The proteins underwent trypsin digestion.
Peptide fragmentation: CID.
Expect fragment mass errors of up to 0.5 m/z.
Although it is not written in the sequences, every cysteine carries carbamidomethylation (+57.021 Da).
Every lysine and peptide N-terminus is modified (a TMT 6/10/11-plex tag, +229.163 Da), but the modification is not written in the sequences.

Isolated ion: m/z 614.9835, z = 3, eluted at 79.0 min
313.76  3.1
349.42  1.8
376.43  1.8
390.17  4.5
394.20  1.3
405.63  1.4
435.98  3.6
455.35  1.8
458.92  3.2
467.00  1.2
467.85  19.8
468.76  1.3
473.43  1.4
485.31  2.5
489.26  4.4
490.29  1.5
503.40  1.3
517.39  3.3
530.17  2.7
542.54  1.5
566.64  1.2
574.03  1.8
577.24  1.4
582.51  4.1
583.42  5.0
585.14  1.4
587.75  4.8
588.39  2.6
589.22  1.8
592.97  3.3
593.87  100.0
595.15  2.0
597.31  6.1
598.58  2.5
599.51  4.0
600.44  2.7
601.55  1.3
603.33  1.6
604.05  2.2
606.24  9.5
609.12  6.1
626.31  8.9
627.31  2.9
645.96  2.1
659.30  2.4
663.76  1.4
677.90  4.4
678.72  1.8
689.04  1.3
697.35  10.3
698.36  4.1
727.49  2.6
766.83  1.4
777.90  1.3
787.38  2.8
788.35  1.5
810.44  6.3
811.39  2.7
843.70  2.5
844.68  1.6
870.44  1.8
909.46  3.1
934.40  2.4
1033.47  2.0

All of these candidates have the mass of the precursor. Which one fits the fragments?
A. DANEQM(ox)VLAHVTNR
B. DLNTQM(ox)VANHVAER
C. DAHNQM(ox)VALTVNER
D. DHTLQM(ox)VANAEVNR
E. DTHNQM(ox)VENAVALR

Answer: A
Totals of matched b and y ions: 19 for A, 0 for B, 4 for C, 6 for D and 7 for E.

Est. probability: 99%
Peak assignments:
| m/z | ion |
|---|---|
| 313.76 | y5^2 |
| 390.17 | y3 |
| 467.85 | b6^2 |
| 489.26 | y4 |
| 490.29 | y4+i |
| 517.39 | b7^2 |
| 530.17 | b3 |
| 592.97 | y10^2 |
| 626.31 | y5 |
| 627.31 | y5+i |
| 659.30 | b4 |
| 677.90 | b10^2 |
| 697.35 | y6 |
| 698.36 | y6+i |
| 727.49 | b11^2 |
| 787.38 | b5 |
| 788.35 | b5+i |
| 810.44 | y7 |
| 811.39 | y7+i |
| 909.46 | y8 |
| 934.40 | b6 |
| 1033.47 | b7 |